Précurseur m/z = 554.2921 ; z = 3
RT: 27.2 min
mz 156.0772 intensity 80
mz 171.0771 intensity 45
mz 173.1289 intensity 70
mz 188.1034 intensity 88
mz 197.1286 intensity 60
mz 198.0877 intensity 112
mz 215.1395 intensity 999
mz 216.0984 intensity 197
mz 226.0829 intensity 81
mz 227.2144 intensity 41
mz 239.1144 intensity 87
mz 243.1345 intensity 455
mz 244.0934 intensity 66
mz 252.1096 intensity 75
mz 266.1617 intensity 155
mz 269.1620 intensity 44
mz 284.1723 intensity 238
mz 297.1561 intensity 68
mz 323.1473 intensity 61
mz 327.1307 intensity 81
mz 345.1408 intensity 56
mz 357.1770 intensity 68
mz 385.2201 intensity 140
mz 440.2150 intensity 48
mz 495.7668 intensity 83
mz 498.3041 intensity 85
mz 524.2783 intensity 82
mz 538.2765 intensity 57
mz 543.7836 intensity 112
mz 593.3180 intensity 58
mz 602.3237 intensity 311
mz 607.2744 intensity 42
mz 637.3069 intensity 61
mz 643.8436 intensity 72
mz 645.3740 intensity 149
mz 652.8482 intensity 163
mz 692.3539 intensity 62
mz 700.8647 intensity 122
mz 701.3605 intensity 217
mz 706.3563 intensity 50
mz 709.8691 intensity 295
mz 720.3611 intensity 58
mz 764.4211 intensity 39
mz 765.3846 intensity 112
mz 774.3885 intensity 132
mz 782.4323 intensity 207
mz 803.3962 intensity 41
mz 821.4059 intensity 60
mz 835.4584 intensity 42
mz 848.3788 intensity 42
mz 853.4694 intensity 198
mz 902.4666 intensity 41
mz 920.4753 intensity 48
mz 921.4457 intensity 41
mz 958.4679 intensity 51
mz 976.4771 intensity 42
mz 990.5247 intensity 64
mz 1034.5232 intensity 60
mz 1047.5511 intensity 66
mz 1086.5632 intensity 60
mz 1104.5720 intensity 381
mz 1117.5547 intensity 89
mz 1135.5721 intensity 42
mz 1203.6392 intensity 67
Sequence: LENTVGGHAHFLTHK
Estimated probability: 99%
Formula: C74H113N23O21
Precursor mass error: +3.8 ppm
Backbone bonds with an ion: 13 of 14
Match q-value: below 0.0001
Order not shown by the fragments: H14-K15
Peak labels: 188.1034 (int(NT-CO)), 198.0877 (int(NT-H2O)), 215.1395 (a2), 216.0984 (int(NT)), 226.0829 (int(EN-H2O)), 239.1144 (int(TH)), 243.1345 (b2), 244.0934 (int(EN)), 252.1096 (int(GGH)), 266.1617 (y2-H2O), 284.1723 (y2), 323.1473 (int(GGHA)), 327.1307 (int(ENT-H2O)), 345.1408 (int(ENT)), 357.1770 (b3), 385.2201 (y3), 495.7668 (y8²⁺), 498.3041 (y4), 524.2783 (y9²⁺), 543.7836 (y10-H2O²⁺), 593.3180 (y11-H2O²⁺), 602.3237 (y11²⁺), 643.8436 (y12-H2O²⁺), 645.3740 (y5), 652.8482 (y12²⁺), 700.8647 (y13-H2O²⁺), 701.3605 (y13-NH3²⁺), 709.8691 (y13²⁺), 764.4211 (y6-H2O), 765.3846 (y14-H2O²⁺), 774.3885 (y14²⁺), 782.4323 (y6), 835.4584 (y7-H2O), 853.4694 (y7), 990.5247 (y8), 1047.5511 (y9), 1086.5632 (y10-H2O), 1104.5720 (y10), 1203.6392 (y11)

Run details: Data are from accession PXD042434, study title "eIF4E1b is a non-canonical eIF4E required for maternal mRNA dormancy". The material is from Danio rerio. Proteins were digested with trypsin. How were the ions fragmented? By HCD.